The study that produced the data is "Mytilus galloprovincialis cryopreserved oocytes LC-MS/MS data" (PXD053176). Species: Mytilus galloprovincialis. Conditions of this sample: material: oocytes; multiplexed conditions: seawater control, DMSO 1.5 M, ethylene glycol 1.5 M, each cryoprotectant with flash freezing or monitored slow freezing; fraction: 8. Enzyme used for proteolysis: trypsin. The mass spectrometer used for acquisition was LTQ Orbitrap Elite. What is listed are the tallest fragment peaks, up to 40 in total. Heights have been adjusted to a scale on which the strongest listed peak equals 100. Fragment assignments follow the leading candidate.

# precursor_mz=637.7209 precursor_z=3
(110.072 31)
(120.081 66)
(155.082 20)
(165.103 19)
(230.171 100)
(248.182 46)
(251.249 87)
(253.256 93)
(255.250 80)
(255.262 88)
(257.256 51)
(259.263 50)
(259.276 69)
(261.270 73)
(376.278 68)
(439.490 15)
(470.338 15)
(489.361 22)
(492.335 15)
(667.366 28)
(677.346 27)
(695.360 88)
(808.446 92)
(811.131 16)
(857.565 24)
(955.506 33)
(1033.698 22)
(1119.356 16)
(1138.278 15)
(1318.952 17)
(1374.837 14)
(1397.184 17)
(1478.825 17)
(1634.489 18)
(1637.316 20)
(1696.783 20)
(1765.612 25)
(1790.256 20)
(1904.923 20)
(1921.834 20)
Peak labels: 376.278: y1, 489.361: y2, 857.565: y6, 1374.837: y11, 695.360: b5, 808.446: b6, 955.506: b7, 677.346: b5-18, 667.366: a5, 120.081: Imm-F, 230.171: tag ion
Proposed peptide: [TMT6plex]-YSGGTIFVPGLTIK[TMT6plex] (0.99)
Mods: a TMT 6/10/11-plex tag on the N-terminus and a TMT 6/10/11-plex tag on K14; Monoisotopic mass: 1910.1283 Da; Error: +6.6 ppm; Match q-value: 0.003; Measured neutral mass: 1910.141 Da